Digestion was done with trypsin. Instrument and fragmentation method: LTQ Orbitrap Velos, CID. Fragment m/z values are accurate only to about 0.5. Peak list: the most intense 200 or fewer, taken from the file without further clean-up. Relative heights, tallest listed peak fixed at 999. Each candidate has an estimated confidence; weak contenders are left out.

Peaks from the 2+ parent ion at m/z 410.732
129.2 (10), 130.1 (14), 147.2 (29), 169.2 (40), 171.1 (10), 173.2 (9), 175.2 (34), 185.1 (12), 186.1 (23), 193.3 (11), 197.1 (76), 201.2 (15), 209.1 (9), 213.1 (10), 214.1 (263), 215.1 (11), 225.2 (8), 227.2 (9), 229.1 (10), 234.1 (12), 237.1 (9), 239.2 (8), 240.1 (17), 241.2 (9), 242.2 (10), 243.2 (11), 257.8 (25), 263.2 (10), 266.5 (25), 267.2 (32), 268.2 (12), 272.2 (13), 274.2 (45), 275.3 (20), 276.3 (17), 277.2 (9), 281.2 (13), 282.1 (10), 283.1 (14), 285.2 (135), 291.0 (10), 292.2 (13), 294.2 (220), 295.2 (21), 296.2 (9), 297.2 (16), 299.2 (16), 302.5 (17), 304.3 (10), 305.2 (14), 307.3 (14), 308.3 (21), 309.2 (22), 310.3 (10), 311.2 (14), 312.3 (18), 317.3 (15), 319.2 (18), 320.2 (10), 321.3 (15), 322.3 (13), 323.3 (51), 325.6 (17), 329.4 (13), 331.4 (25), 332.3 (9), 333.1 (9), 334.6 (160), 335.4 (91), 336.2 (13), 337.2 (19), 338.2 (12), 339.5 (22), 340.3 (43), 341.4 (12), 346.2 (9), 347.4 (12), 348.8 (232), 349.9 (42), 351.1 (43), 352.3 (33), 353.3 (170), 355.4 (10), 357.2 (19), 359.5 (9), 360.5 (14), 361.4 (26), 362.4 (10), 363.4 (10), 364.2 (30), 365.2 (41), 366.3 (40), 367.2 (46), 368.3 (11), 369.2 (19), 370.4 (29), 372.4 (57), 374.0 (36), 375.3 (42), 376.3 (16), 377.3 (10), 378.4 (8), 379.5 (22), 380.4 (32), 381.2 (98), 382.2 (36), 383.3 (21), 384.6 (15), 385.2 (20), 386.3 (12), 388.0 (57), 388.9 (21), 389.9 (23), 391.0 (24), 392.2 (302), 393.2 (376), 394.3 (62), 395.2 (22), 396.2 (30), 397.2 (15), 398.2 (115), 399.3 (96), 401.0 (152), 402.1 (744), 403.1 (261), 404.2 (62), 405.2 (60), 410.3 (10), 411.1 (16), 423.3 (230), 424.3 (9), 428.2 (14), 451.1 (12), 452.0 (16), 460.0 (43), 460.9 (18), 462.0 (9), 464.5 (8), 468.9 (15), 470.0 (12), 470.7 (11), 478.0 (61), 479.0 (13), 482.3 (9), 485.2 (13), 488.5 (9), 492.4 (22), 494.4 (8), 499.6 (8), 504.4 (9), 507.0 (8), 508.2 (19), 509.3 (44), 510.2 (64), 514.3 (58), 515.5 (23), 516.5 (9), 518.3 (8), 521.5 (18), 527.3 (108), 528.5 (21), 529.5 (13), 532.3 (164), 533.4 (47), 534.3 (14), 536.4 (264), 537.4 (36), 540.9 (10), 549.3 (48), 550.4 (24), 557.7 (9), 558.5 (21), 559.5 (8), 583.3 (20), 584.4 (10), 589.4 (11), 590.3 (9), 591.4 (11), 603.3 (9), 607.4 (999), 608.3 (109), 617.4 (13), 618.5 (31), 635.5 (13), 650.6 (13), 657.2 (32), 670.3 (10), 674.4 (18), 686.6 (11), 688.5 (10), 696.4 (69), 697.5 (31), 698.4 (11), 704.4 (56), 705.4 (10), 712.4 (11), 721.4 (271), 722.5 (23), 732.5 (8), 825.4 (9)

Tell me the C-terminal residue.
Lysine, symbol K.

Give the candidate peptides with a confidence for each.
- VNALEFK [99%]

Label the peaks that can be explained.
147.2 y1, 186.1 a2, 197.1 b2-NH3, 214.1 b2, 267.2 b3-H2O, 285.2 b3, 294.2 y2, 381.2 b4-NH3, 382.2 b4-NH3 isotope, 398.2 b4, 402.1 parent-H2O++, 423.3 y3, 424.3 y3 isotope, 509.3 b5-H2O, 527.3 b5, 536.4 y4, 537.4 y4 isotope, 607.4 y5, 608.3 y5 isotope, 704.4 y6-NH3, 705.4 y6-NH3 isotope, 721.4 y6, 722.5 y6 isotope

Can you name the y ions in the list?
y1, y2, y3, y4, y5 and y6.